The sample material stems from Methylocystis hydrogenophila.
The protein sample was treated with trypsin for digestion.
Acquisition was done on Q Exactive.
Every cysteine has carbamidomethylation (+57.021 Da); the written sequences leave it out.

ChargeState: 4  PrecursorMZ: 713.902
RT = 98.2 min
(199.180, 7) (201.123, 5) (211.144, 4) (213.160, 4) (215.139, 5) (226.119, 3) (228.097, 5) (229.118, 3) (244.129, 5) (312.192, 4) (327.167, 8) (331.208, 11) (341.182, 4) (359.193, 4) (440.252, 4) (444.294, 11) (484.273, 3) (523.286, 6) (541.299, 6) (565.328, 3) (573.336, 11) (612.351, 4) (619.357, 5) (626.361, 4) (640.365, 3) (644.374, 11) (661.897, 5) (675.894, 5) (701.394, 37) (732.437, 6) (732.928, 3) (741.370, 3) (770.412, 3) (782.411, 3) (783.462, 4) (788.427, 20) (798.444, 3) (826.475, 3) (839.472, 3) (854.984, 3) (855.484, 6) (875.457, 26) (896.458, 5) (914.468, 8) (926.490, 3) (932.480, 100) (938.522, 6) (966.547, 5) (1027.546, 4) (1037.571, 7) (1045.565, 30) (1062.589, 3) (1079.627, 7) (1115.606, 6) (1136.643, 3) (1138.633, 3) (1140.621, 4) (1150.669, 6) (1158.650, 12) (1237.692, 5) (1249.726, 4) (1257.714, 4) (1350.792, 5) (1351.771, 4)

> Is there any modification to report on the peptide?
No modification to report.

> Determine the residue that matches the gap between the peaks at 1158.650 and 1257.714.
The observed gap, 99.064, agrees with the residue mass of valine (V), 99.068.

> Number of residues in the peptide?
A total of 28 residues.

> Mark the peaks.
201.123 (internal TV), 213.160 (internal IV), 215.139 (internal TL), 226.119 (b3-H2O), 229.118 (internal DI), 244.129 (b3), 327.167 (b4-H2O), 331.208 (y3), 359.193 (internal GSTL), 440.252 (b5-H2O), 444.294 (y4), 523.286 (y11^2), 541.299 (b6-H2O), 573.336 (y5), 626.361 (y6-H2O), 640.365 (b7-H2O), 644.374 (y6), 701.394 (y7), 770.412 (y8-H2O), 788.427 (y8), 798.444 (b15^2), 826.475 (b9), 839.472 (b16-NH3^2), 875.457 (y9), 914.468 (y10-H2O), 932.480 (y10), 1027.546 (y11-H2O), 1045.565 (y11), 1062.589 (y20^2), 1138.633 (y22-H2O^2), 1158.650 (y12), 1257.714 (y13)

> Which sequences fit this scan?
VGSTLTVAPHIYKDIVLIGSSGAELGVR
Confidence in the match: confident

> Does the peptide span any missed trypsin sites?
1: after K13.

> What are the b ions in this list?
b3, b9 and b15.